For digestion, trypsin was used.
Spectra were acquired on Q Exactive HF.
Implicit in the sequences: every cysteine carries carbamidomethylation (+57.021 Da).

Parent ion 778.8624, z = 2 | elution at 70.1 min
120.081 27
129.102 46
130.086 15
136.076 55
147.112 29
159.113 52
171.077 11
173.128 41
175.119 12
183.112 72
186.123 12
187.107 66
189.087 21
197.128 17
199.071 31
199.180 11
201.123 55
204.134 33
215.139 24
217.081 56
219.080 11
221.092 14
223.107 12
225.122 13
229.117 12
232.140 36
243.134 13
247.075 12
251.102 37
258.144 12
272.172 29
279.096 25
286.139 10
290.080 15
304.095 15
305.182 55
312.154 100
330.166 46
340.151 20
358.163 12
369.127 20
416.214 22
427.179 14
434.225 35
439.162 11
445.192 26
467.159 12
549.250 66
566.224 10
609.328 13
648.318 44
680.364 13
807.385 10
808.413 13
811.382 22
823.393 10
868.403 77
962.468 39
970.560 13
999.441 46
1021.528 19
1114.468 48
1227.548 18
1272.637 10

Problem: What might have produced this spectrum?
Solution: ISELDMGYVDETGK, almost certain

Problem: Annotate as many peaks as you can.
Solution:
312.154  b3-H2O
868.403  y8
183.112  b2-H2O
549.250  y5
187.107  y2-NH3
217.081  internal SE
136.076  Imm-Y
201.123  b2
305.182  y3
1114.468  y10
330.166  b3
999.441  y9
129.102  y1-H2O
648.318  y6
173.128  a2
434.225  y4
204.134  y2
199.071  internal SE-H2O
147.112  y1
445.192  internal SELD
215.139  internal EL-CO
416.214  y4-H2O
811.382  y7
189.087  internal SE-CO
1227.548  y11
130.086  y1-NH3
304.095  internal DMG
221.092  internal GY
225.122  internal EL-H2O
243.134  internal EL
229.117  internal LD
467.159  internal DMGY
186.123  y2-H2O
247.075  internal DM
219.080  internal DM-CO

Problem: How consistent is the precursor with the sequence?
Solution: The m/z calculates to 778.8611, so the error is +1.7 ppm.

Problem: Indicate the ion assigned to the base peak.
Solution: The peak at m/z 312.154 is assigned to b3-H2O, which represents the first 3 residues (ISE), charge 1+ after loss of water.